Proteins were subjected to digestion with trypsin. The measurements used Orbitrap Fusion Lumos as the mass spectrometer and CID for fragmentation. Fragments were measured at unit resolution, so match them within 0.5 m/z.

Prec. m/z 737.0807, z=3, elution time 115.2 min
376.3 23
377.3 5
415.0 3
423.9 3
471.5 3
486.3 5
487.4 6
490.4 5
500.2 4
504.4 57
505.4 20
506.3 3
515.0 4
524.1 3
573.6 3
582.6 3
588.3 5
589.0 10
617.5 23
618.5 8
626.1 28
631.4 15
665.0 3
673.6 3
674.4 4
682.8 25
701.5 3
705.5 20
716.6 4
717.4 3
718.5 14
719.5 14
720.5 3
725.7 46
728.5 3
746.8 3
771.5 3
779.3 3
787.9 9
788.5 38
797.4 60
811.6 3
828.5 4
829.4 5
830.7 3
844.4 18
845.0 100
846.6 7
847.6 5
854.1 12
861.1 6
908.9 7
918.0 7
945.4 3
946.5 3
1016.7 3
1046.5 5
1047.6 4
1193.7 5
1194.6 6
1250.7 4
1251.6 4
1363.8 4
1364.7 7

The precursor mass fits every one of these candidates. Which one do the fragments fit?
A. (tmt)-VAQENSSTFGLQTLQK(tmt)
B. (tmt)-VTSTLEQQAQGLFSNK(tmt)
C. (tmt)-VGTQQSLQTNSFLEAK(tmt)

A
Count the b and y ions that match: 15 for A, 4 for B and 3 for C.

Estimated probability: 99%
Ions assigned: 376.3 -> y1 | 377.3 -> y1 13C | 486.3 -> y2-H2O | 487.4 -> y2-NH3 | 504.4 -> y2 | 505.4 -> y2 13C | 582.6 -> y8^2 | 617.5 -> y3 | 618.5 -> y3 13C | 626.1 -> b10^2 | 682.8 -> b11^2 | 701.5 -> y4-NH3 | 718.5 -> y4 | 771.5 -> b5 | 787.9 -> b13-H2O^2 | 797.4 -> b13^2 | 844.4 -> b14-H2O^2 | 846.6 -> y5 | 945.4 -> b7 | 1016.7 -> y7 | 1046.5 -> b8 | 1047.6 -> b8 13C | 1193.7 -> b9 | 1250.7 -> b10 | 1363.8 -> b11